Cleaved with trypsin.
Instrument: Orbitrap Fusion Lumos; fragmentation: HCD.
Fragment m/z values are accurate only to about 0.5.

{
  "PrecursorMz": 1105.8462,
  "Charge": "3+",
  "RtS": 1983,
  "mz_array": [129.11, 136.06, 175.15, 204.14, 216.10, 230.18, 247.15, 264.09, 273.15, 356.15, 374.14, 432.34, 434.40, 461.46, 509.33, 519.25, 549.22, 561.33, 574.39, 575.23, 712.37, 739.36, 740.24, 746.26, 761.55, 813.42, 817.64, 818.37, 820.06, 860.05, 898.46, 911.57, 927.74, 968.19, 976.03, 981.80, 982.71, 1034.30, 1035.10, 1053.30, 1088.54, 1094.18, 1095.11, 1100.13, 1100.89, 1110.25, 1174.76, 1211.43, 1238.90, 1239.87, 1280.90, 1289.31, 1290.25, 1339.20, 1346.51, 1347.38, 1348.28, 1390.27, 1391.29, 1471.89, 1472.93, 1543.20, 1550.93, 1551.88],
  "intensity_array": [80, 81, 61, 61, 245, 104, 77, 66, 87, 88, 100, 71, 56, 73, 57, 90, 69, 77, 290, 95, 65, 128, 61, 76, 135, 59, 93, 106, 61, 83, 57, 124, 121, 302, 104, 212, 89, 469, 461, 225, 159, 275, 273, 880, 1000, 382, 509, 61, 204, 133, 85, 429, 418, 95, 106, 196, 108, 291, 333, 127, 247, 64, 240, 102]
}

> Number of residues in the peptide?
31 amino acid residues.

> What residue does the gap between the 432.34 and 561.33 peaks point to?
A gap of 128.99 fits glutamate (E), residue mass 129.04.

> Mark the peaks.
{"175.15": "y1", "432.34": "y4", "561.33": "y5", "574.39": "y10++", "818.37": "y15++", "968.19": "y18++", "1053.30": "y20++", "1110.25": "y21++", "1174.76": "y22++", "1238.90": "y23++", "1289.31": "y24++", "860.05": "y24+++", "1346.51": "y25++", "1390.27": "y26++", "1471.89": "y27++", "981.80": "y27+++", "1550.93": "y29++", "1034.30": "y29+++", "216.10": "b2", "273.15": "b3", "374.14": "b4", "739.36": "b7", "549.22": "b10++", "1211.43": "b11", "356.15": "b4-H2O", "519.25": "b5-H2O", "509.33": "a5", "761.55": "y7 or y14++", "1100.13": "precursor-H2O+++", "136.06": "imm. Y", "740.24": "b7 isotope"}

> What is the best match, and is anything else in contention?
#1 SQGTYSDTKENGINGELTSADRETAEEVSAR: almost certain, 99%

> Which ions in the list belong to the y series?
y1, y4, y5, y10, y15, y18, y20, y21, y22, y23, y24, y25, y26, y27 and y29.